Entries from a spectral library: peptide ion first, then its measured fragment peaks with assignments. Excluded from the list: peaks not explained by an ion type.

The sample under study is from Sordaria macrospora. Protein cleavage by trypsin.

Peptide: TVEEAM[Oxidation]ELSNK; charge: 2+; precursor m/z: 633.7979
102.055 : 29 = Imm-E
130.086 : 21 = y1-NH3
147.113 : 48 = y1
173.128 : 999 = a2
201.123 : 313 = b2
229.118 : 17 = internal VE
231.098 : 16 = internal EE-CO
241.082 : 22 = internal EE-H2O
259.094 : 40 = internal EE
261.156 : 38 = y2
277.086 : 24 = internal M[Oxidation]E
330.168 : 51 = b3
348.123 : 22 = internal EAM[Oxidation]
348.188 : 143 = y3
404.695 : 10 = y7^2+
461.271 : 80 = y4
590.319 : 71 = y5
673.351 : 37 = y6-CH4SO
737.352 : 53 = y6
744.389 : 70 = y7-CH4SO
806.325 : 11 = b7
808.388 : 126 = y7
855.416 : 11 = b8-CH4SO
873.432 : 79 = y8-CH4SO
919.412 : 15 = b8
937.434 : 117 = y8
1002.475 : 229 = y9-CH4SO
1048.460 : 55 = y9-H2O
1066.469 : 343 = y9
Conf.: near certain

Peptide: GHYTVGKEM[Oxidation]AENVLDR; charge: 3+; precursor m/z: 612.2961
136.075 : 30 = Imm-Y
167.093 : 300 = a2
175.119 : 200 = y1
186.124 : 138 = internal GK
195.088 : 999 = b2
237.124 : 16 = internal YT-CO
247.107 : 22 = internal YT-H2O
265.118 : 42 = internal YT
273.124 : 15 = y2-NH3
290.146 : 45 = y2
301.128 : 16 = internal HY
340.141 : 52 = b3-H2O
358.151 : 226 = b3
403.229 : 130 = y3
414.237 : 13 = internal VGKE
441.188 : 25 = b4-H2O
459.198 : 29 = b4
502.298 : 68 = y4
540.259 : 27 = b5-H2O
599.312 : 14 = y5-NH3
606.625 : 15 = precursor-NH3^3+
615.285 : 18 = b6
616.342 : 194 = y5
688.842 : 17 = y12^2+
727.361 : 23 = y6-H2O
739.365 : 39 = y13^2+
745.378 : 126 = y6
812.394 : 33 = y14-NH3^2+
816.417 : 271 = y7
820.900 : 21 = y14^2+
899.457 : 238 = y8-CH4SO
963.449 : 101 = y8
1092.493 : 127 = y9
1213.607 : 140 = y11-CH4SO
1277.610 : 133 = y11
Conf.: near certain

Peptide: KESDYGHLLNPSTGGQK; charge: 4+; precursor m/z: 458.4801
129.102 : 543 = y1-H2O
130.087 : 96 = y1-NH3
136.075 : 141 = Imm-Y
147.113 : 104 = y1
159.076 : 68 = internal TG
195.087 : 87 = internal GH
228.134 : 29 = internal LN
240.134 : 146 = b2-H2O
241.117 : 36 = b2-NH3
257.161 : 49 = y2-H2O
258.144 : 118 = b2
315.167 : 34 = y3-NH3
332.193 : 94 = y3
344.156 : 57 = internal TGGQ
389.213 : 393 = y4
460.205 : 176 = b4
472.247 : 75 = y5-H2O
490.262 : 776 = y5
577.292 : 138 = y6
674.343 : 78 = y7
680.284 : 137 = b6
789.349 : 257 = a7
800.321 : 174 = b7-NH3
817.347 : 999 = b7
902.435 : 96 = a8
930.436 : 444 = b8
1015.516 : 80 = a9
1043.514 : 328 = b9
1140.527 : 164 = b10-NH3
1157.557 : 683 = b10
Conf.: near certain

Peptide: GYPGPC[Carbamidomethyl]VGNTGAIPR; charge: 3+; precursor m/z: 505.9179
127.087 : 59 = internal PG-CO
133.043 : 44 = Imm-C(cam)
136.076 : 570 = Imm-Y
155.082 : 161 = internal PG
175.119 : 133 = y1
193.097 : 934 = a2
221.092 : 118 = b2
230.094 : 53 = internal PC[Carbamidomethyl]-CO
255.145 : 191 = y2-NH3
258.091 : 143 = internal PC[Carbamidomethyl]
272.171 : 728 = y2
315.112 : 121 = internal GPC[Carbamidomethyl]
357.158 : 69 = b4-H2O
385.256 : 372 = y3
412.165 : 320 = internal PGPC[Carbamidomethyl]
414.179 : 49 = internal GPC[Carbamidomethyl]V
456.293 : 436 = y4
511.233 : 297 = internal PGPC[Carbamidomethyl]V
513.315 : 999 = y5
568.256 : 208 = internal PGPC[Carbamidomethyl]VG
571.295 : 77 = y11^2+
596.348 : 42 = y6-H2O
614.361 : 284 = y6
639.321 : 55 = y13-H2O^2+
639.813 : 42 = y13-NH3^2+
648.327 : 125 = y13^2+
710.390 : 85 = y7-H2O
728.408 : 121 = y7
767.413 : 213 = y8-H2O
768.399 : 165 = y8-NH3
785.423 : 410 = y8
866.492 : 79 = y9-H2O
867.465 : 46 = y9-NH3
884.495 : 216 = y9
1027.487 : 59 = y10-NH3
1044.538 : 79 = y10
1123.562 : 127 = y11-H2O
1198.592 : 71 = y12
Conf.: near certain

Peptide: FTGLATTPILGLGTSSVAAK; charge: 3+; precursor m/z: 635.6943
143.118 : 134 = internal GL-CO
145.097 : 47 = y3^2+
147.113 : 62 = y1
171.112 : 137 = internal GL
173.092 : 26 = internal AT
183.149 : 147 = internal PI-CO
211.144 : 101 = internal PI
218.150 : 78 = y2
221.129 : 135 = a2
231.113 : 24 = b2-H2O
249.123 : 100 = b2
272.161 : 48 = y3-NH3
288.133 : 131 = b3-H2O
289.187 : 177 = y3
306.145 : 30 = b3
324.227 : 23 = internal PIL
343.197 : 53 = internal TGLA
381.251 : 23 = internal PILG
388.256 : 29 = y4
391.235 : 61 = a4
419.230 : 29 = b4
475.287 : 106 = y5
490.271 : 32 = b5
562.321 : 198 = y6
573.295 : 38 = b6-H2O
663.367 : 224 = y7
674.353 : 299 = b7-H2O
692.360 : 175 = b7
702.372 : 161 = y8-H2O
720.387 : 999 = y8
771.398 : 52 = b8-H2O
789.410 : 23 = b8
815.456 : 22 = y9-H2O
833.467 : 174 = y9
870.494 : 26 = y19-H2O^2+
872.491 : 140 = y10-H2O
884.480 : 140 = b9-H2O
890.494 : 708 = y10
902.496 : 102 = b9
985.554 : 32 = y11-H2O
1003.572 : 287 = y11
1072.616 : 25 = b11
1196.685 : 36 = y13-NH3
1213.713 : 60 = y13
Conf.: near certain